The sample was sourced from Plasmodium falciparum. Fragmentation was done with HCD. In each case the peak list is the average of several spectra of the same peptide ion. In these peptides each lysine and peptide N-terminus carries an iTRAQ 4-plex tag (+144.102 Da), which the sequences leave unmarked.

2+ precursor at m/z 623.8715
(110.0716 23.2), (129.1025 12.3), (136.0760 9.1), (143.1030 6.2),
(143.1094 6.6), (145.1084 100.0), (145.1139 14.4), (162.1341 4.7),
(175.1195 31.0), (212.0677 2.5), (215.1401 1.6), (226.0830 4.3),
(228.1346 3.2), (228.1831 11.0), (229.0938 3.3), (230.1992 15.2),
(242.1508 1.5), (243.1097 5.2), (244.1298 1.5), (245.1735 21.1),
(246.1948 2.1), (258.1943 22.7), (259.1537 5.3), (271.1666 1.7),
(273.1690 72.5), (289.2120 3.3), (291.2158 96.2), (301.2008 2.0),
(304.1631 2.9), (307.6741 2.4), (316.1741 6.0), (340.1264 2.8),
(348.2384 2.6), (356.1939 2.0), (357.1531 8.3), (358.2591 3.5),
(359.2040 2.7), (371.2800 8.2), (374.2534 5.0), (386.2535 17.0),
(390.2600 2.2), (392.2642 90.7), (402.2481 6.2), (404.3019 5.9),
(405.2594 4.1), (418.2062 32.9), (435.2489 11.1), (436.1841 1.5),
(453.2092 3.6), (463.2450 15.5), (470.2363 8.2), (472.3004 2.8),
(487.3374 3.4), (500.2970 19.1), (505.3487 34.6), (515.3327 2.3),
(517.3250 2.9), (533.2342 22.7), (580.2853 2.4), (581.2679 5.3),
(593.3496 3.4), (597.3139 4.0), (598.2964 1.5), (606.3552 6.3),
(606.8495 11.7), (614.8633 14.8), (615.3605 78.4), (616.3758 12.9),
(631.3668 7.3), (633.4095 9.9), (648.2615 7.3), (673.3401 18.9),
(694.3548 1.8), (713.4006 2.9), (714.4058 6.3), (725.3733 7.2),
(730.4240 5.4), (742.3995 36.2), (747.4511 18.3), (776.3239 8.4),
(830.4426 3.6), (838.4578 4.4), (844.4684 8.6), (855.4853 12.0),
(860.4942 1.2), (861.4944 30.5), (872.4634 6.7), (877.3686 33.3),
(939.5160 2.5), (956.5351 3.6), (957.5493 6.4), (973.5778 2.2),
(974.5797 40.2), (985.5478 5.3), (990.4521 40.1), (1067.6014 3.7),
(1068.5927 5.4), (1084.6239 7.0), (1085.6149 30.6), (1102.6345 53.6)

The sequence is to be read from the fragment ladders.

The precursor at m/z 623.8715 with charge 2+ has a neutral mass of 1245.728 Da.

y ladder as read from the C-terminus, with water plus a proton (19.018) as the base:
y1 291.2158: +272.1980 = K(+144.10)
y2 392.2642: +101.0484 = T
y3 505.3487: +113.0845 = L/I
y4 633.4095: +128.0608 = Q
y5 747.4511: +114.0416 = N
y6 861.4944: +114.0433 = N
y7 974.5797: +113.0853 = L/I
Subtract the last y ion from the whole peptide (MH+): 272.16 = Q with the terminal +144.10

b ions read from the N-terminal end; the starting point is a proton (1.007):
b1 273.1690: +272.1617 = Q with the terminal +144.10
b2 386.2535: +113.0845 = L/I
b3 500.2970: +114.0435 = N
b5 742.3995: +242.1025 = a gap that fits N + Q (order open)
b6 855.4853: +113.0858 = L/I
b7 956.5351: +101.0498 = T
Remaining mass between the last b ion and MH+ - H2O: 272.19 = K(+144.10)

It matches QLNNQITK, which is 1245.728 Da by calculation. Telling L from I takes more than these masses.

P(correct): 99%
What each peak is: 145.1084 is cleaved tag, 215.1401 is IT internal, 228.1346 is LN internal, 229.0938 is NN internal, 242.1508 is QI internal, 243.1097 is NQ internal, 245.1735 is a1, 273.1690 is b1, 291.2158 is y1, 356.1939 is NQI internal, 357.1531 is NNQ internal, 358.2591 is a2, 374.2534 is y2-H2O, 386.2535 is b2, 392.2642 is y2, 470.2363 is LNNQ internal, 472.3004 is a3, 487.3374 is y3-H2O, 500.2970 is b3, 505.3487 is y3, 597.3139 is b4-NH3, 614.8633 is precursor-H2O^2, 615.3605 is precursor-NH3^2, 616.3758 is y4-NH3, 633.4095 is y4, 714.4058 is a5, 725.3733 is b5-NH3, 730.4240 is y5-NH3, 742.3995 is b5, 747.4511 is y5, 838.4578 is b6-NH3, 844.4684 is y6-NH3, 855.4853 is b6, 861.4944 is y6, 956.5351 is b7, 957.5493 is y7-NH3, 974.5797 is y7